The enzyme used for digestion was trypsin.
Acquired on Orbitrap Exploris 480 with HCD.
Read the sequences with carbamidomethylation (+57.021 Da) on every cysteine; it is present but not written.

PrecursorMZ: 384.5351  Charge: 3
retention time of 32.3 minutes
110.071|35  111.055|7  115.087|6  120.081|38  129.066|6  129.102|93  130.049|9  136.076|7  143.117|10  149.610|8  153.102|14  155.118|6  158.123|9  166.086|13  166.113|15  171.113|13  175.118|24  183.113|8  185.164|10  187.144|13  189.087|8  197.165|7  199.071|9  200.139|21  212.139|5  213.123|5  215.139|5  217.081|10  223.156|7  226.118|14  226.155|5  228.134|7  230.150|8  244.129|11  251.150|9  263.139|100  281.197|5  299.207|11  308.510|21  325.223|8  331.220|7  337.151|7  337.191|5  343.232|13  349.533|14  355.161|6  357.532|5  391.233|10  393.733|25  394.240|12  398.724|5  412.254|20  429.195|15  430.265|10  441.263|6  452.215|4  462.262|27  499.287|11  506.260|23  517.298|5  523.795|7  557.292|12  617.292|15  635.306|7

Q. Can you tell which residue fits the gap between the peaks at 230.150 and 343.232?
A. Subtraction gives 113.082, which matches the residue mass of leucine or isoleucine (L/I) (113.084).

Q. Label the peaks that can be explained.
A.
- 166.09: y(1)+
- 263.14: y(2)+
- 391.23: y(3)+
- 506.26: y(4)+
- 635.31: y(5)+
- 230.15: b(2)+
- 343.23: b(3)+
- 430.27: b(4)+
- 517.30: b(5)+
- 617.29: y(5)-H2O+
- 212.14: b(2)-H2O+
- 213.12: b(2)-NH3+
- 325.22: b(3)-H2O+
- 412.25: b(4)-H2O+
- 499.29: b(5)-H2O+
- 120.08: imm F

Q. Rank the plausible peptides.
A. KTISSEDKPF (confidence 99%)